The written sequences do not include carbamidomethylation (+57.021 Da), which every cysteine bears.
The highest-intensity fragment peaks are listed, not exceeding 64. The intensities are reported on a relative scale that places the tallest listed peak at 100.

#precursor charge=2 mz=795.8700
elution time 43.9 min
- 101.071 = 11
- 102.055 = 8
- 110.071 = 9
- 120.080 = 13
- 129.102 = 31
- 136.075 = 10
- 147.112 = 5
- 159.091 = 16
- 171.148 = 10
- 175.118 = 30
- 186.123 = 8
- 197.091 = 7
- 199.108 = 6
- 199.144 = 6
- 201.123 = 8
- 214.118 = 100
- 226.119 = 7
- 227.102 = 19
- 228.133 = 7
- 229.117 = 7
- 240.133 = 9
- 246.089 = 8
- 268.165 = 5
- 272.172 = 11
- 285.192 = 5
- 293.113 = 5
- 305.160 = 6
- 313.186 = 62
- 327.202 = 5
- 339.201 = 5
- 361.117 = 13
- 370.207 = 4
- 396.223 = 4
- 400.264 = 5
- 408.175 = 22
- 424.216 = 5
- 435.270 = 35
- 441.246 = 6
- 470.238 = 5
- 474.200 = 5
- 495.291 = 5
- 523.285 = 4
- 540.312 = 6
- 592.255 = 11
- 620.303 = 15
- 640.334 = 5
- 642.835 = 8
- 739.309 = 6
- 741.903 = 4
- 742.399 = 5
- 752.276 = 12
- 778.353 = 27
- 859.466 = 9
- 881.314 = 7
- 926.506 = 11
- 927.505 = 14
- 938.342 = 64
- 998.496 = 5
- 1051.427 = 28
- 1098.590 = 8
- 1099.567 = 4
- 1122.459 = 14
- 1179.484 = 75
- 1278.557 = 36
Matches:
1) VNVVGALGECCQER - 0.99
Precursor error: -2.2 ppm
Organism: Homo sapiens
Neutral mass: 1589.725 Da
Order not fixed by the main ion series: V1-N2, C11-E13
Matched peaks:
- 214.12: b2
- 1179.48: y10
- 938.34: y7
- 313.19: b3
- 1278.56: y11
- 175.12: y1
- 1051.43: y8
- 1122.46: y9
- 752.28: y5
- 592.26: y4
- 101.07: imm. Q
- 171.15: int VV-28
- 186.12: a2
- 102.06: imm. E
- 881.31: y6
- 228.13: int VGA
- 197.09: b2-17
- 199.14: int VV
- 540.31: b6
- 327.20: int VVGA
- 285.19: a3
- 523.29: b6-17
- 370.21: int NVVG

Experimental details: This one is from Homo sapiens. Fragmented by HCD.